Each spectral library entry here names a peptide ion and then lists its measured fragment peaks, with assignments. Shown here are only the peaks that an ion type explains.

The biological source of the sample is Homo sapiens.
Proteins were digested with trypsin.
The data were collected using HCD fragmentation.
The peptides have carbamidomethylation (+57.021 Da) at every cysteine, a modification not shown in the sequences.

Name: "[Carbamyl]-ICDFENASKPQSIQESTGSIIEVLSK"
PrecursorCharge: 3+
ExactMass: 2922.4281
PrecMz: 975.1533
mz: [101.071, 102.055, 120.081, 129.102, 133.043, 147.113, 157.097, 173.128, 198.124, 201.122, 215.138, 216.133, 226.119, 230.115, 234.144, 243.132, 258.108, 276.064, 277.119, 295.140, 313.150, 317.128, 347.227, 423.130, 432.156, 446.302, 552.175, 575.337, 579.223, 686.872, 688.419, 801.508, 888.536, 893.337, 908.480, 945.560, 1016.051, 1046.603, 1133.646, 1173.126, 1262.682, 1373.722, 1390.736, 1815.965]
RelativeIntensity: [7, 6, 43, 100, 36, 23, 29, 6, 5, 8, 5, 17, 27, 4, 43, 5, 18, 64, 7, 10, 17, 9, 38, 21, 38, 23, 10, 28, 11, 6, 24, 8, 9, 33, 10, 37, 7, 22, 34, 5, 37, 9, 26, 18]
ion: ["imm(Q)", "imm(E)", "imm(F)", "a1", "imm(C(cam))", "y1", "b1", "internal-SI-CO", "internal-PQ-CO", "internal-SI", "y4-NH3^2", "y2-H2O", "internal-PQ", "internal-QE-CO", "y2", "internal-IE", "internal-QE", "internal-CD", "internal-FE", "internal-PQS-H2O", "internal-PQS", "b2", "y3", "internal-CDF", "b3", "y4", "internal-CDFE", "y5", "b4", "y13-H2O^2", "y6", "y7", "y8", "b7", "y17^2", "y9", "y19^2", "y10", "y11", "y22^2", "y12", "y13-NH3", "y13", "y17"]
Assignment confidence: high

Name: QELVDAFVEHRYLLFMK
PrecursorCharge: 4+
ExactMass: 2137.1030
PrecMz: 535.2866
mz: [110.072, 120.081, 129.103, 130.086, 136.076, 147.113, 159.077, 185.165, 187.072, 187.108, 213.160, 215.103, 230.113, 240.098, 241.081, 258.108, 278.154, 334.140, 353.182, 354.164, 371.193, 425.222, 452.249, 494.936, 518.616, 530.781, 531.031, 538.306, 554.310, 556.957, 567.278, 585.288, 589.984, 609.826, 610.329, 618.832, 638.313, 656.325, 668.367, 741.902, 777.420, 785.381, 814.451, 834.932, 848.942, 884.472, 1107.611, 1108.616]
RelativeIntensity: [8, 100, 28, 17, 6, 28, 12, 23, 7, 7, 5, 12, 6, 15, 10, 9, 24, 8, 17, 14, 6, 16, 15, 10, 4, 7, 8, 9, 38, 12, 44, 5, 6, 8, 11, 49, 39, 6, 75, 47, 35, 12, 5, 53, 5, 12, 4, 5]
ion: ["imm(H)", "imm(F)", "y1-H2O", "y1-NH3", "imm(Y)", "y1", "internal-DA-CO", "internal-LV-CO", "internal-DA", "internal-VD-CO", "internal-LV", "internal-VD", "a2", "b2-H2O", "b2-NH3", "b2", "y2", "internal-DAF", "b3-H2O", "b3-NH3", "b3", "y3", "b4-H2O", "y11^3", "y12^3", "precursor-H2O^4", "precursor-NH3^4", "y4", "y8^2", "y13^3", "b5-H2O", "b5", "y14^3", "y9-H2O^2", "y9-H2O^2+i", "y9^2", "b6-H2O", "b6", "y10^2", "y11^2", "y12^2", "b7-H2O", "y6", "y13^2", "b14-NH3^2", "y14^2", "y8", "y8+i"]
Assignment confidence: high

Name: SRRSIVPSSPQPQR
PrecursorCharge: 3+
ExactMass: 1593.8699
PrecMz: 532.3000
mz: [175.121, 200.621, 254.116, 272.128, 304.665, 313.177, 347.691, 356.694, 383.206, 400.234, 433.744, 448.738, 528.296, 625.348, 712.374, 799.408, 878.448, 879.435, 896.463]
RelativeIntensity: [22, 5, 18, 4, 4, 44, 6, 4, 4, 91, 5, 30, 7, 100, 28, 28, 7, 5, 45]
ion: ["y1", "b3^2", "internal-PSS-H2O", "internal-PSS", "y5-NH3^2", "y5^2", "y6-H2O^2", "y6^2", "y3-NH3", "b3", "b8-NH3^2", "y8^2", "y4", "y5", "y6", "y7", "y8-H2O", "y8-NH3", "y8"]
Assignment confidence: high